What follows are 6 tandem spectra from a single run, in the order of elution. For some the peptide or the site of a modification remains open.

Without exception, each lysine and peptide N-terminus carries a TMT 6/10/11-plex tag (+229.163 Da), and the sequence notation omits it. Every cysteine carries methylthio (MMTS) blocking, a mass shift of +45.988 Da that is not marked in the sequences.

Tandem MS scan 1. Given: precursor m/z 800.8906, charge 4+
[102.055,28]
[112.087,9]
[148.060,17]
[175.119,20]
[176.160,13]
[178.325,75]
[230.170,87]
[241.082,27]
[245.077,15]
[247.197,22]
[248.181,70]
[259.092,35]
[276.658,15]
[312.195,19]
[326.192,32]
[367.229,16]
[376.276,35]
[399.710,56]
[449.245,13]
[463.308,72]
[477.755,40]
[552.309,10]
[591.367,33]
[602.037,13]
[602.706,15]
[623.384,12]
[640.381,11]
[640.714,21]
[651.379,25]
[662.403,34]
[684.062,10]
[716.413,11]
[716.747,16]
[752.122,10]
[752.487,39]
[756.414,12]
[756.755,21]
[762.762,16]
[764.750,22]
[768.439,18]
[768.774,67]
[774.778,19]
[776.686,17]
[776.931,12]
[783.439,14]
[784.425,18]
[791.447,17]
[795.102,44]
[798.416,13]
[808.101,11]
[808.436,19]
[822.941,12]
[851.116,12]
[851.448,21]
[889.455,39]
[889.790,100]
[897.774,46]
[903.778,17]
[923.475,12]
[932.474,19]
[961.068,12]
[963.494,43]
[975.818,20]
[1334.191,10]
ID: HQGVMVGMGQKDS[Phospho]Y[Phospho]VGDEAQSK picked at isotope +2 - probable
Fragment ions: 376.276: y(1); 463.308: y(2); 591.367: y(3); 662.403: y(4); 791.447: y(5); 963.494: y(7); 367.229: b(1); 552.309: b(3); 276.658: b(3)^2; 651.379: b(4); 326.192: b(4)^2; 623.384: a(4); 102.055: imm. E; 230.170: tag ion

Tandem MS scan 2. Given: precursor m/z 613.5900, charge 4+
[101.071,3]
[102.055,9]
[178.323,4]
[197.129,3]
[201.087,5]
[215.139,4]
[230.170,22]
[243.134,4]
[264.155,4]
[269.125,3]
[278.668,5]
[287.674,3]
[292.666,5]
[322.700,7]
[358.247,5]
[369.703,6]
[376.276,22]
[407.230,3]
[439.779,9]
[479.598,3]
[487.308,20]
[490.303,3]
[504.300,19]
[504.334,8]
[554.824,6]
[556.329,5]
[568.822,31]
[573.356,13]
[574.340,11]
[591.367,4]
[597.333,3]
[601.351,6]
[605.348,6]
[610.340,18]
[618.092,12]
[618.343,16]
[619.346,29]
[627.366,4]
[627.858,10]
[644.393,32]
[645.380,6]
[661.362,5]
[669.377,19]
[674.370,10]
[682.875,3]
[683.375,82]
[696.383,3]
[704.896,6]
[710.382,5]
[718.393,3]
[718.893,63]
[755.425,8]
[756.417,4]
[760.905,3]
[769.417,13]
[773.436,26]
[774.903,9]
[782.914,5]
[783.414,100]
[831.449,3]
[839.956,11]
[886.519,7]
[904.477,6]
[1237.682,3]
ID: QKYEETQAELEAS[Dehydrated]QK - probable
Fragment ions: 376.276: y(1); 504.334: y(2); 573.356: y(3); 644.393: y(4); 322.700: y(4)^2; 773.436: y(5); 886.519: y(6); 358.247: b(2)^2; 439.779: b(3)^2; 504.300: b(4)^2; 568.822: b(5)^2; 1237.682: b(6); 619.346: b(6)^2; 683.375: b(7)^2; 718.893: b(8)^2; 783.414: b(9)^2; 839.956: b(10)^2; 904.477: b(11)^2; 487.308: y(2)-NH3; 556.329: y(3)-NH3; 278.668: y(3)-NH3^2; 627.366: y(4)-NH3; 755.425: y(5)-H2O; 756.417: y(5)-NH3; 610.340: b(6)-H2O^2; 674.370: b(7)-H2O^2; 710.382: b(8)-NH3^2; 774.903: b(9)-NH3^2; 831.449: b(10)-NH3^2; 201.087: internal-AE; 215.139: internal-EL-CO; 243.134: internal-EL; 269.125: internal-AS[Dehydrated]Q; 101.071: imm. Q; 102.055: imm. E; 230.170: tag ion

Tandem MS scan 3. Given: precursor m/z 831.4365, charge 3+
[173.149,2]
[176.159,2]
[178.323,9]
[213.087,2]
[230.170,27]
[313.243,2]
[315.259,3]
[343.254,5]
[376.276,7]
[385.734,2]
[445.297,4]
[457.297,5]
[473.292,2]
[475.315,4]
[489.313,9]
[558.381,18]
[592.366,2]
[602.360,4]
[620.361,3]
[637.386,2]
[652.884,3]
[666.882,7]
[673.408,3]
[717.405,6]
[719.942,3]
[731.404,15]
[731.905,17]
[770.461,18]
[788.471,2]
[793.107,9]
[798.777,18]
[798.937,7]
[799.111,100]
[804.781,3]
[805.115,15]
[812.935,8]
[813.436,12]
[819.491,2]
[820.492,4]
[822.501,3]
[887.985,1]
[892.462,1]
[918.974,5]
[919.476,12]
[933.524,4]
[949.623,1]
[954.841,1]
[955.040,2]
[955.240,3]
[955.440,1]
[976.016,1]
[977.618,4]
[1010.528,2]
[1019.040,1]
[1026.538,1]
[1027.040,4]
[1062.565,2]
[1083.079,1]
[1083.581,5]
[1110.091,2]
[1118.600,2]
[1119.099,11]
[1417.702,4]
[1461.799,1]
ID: LNYKPQEEYPDLS[Phospho]K picked at isotope +1 - likely
Fragment ions: 376.276: y(1); 343.254: b(1); 457.297: b(2); 620.361: b(3); 977.618: b(4); 489.313: b(4)^2; 445.297: y(2)-H3PO4; 558.381: y(3)-H3PO4; 673.408: y(4)-H3PO4; 770.461: y(5)-H3PO4; 385.734: y(5)-H3PO4^2; 933.524: y(6)-H3PO4; 1062.565: y(7)-H3PO4; 315.259: a(1); 592.366: a(3); 949.623: a(4); 230.170: tag ion

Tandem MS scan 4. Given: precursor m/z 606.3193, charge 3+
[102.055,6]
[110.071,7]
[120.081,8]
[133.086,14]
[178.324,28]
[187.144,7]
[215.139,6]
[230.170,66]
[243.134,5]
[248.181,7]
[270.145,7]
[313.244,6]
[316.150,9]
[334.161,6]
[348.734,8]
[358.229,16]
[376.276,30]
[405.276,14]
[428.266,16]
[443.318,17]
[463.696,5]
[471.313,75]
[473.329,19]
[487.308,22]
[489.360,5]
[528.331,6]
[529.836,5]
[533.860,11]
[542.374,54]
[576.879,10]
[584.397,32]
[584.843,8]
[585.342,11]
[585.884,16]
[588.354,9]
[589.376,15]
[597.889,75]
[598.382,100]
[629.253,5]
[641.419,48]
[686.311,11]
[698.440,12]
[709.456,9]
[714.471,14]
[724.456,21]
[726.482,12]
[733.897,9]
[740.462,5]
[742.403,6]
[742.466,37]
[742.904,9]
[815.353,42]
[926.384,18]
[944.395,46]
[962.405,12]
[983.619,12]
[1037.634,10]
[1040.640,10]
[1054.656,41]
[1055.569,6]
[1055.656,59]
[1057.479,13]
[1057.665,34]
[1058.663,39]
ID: AGLLGTLEEM[Oxidation]RD[Dehydrated]ER - unlikely or AGLLGTLEEM[Oxidation]RDE[Dehydrated]R - unlikely or AGLLGTLEE[Dehydrated]M[Oxidation]RDER - unlikely or AGLLGTLE[Dehydrated]EM[Oxidation]RDER - unlikely
Fragment ions for the first candidate: 962.405: y(7); 358.229: b(2); 471.313: b(3); 584.397: b(4); 641.419: b(5); 742.466: b(6); 686.311: y(5)-H2O; 815.353: y(6)-H2O; 944.395: y(7)-H2O; 1057.479: y(8)-H2O; 724.456: b(6)-H2O; 443.318: a(3); 714.471: a(6); 102.055: imm. E; 230.170: tag ion

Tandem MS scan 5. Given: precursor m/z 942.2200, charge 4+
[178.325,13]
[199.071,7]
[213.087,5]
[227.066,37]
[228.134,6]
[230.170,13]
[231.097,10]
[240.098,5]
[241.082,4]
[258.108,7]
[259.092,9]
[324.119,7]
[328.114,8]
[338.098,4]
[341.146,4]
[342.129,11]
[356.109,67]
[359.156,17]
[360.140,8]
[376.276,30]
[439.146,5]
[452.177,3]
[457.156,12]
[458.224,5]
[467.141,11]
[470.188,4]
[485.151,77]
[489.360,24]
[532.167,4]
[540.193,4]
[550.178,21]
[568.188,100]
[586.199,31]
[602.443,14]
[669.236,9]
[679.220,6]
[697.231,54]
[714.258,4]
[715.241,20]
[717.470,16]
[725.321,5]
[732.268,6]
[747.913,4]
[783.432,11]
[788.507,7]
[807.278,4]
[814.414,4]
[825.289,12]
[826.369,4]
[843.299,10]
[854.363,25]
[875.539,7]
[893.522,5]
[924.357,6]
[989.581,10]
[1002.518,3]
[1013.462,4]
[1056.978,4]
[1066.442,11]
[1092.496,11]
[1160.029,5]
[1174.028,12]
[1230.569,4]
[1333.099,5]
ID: EEQAEPDGTEEADKSAYLM[Oxidation]GLNSADLLK + a potassium ion in place of a proton (+37.956 Da) (site open) - probable
Fragment ions: 376.276: y(1); 489.360: y(2); 602.443: y(3); 717.470: y(4); 788.507: y(5); 875.539: y(6); 989.581: y(7); 725.321: b(4); 854.363: b(5); 1066.442: b(7); 1013.462: b(14)^2; 1056.978: b(15)^2; 1092.496: b(16)^2; 1174.028: b(17)^2; 1230.569: b(18)^2; 783.432: y(12)-NH3^2; 324.119: internal-EPD-H2O; 342.129: internal-EPD; 360.140: internal-TEE; 230.170: tag ion

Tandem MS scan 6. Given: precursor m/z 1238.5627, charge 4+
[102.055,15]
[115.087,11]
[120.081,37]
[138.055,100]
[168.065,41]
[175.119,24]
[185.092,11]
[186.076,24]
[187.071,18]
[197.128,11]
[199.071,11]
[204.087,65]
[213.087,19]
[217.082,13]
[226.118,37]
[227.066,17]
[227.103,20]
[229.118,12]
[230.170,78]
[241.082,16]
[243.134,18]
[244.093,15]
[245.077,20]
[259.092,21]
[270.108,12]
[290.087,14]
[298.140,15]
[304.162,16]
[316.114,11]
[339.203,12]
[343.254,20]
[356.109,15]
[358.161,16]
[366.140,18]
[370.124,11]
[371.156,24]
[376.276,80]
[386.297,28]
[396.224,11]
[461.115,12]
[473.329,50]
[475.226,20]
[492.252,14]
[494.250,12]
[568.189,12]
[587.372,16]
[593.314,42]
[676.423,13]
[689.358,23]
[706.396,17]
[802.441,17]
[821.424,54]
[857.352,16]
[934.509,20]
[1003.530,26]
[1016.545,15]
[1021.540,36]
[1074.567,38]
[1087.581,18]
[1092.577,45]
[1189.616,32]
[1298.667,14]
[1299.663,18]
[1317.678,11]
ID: no reliable match

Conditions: The sample was prepared from Mus musculus. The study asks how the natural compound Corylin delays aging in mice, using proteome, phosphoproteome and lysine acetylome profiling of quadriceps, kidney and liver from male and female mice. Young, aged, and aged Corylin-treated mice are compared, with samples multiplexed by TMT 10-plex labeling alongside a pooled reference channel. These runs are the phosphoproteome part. Sample details: strain: C57BL/6J; material: quadriceps muscle; extract: TiO2 phosphopeptide enrichment (acetyl-lysine flow-through); sex: male; mixed groups: young, aged, aged + Corylin, pooled reference. Proteins were cut into peptides with trypsin. These spectra were measured on Orbitrap Fusion Lumos.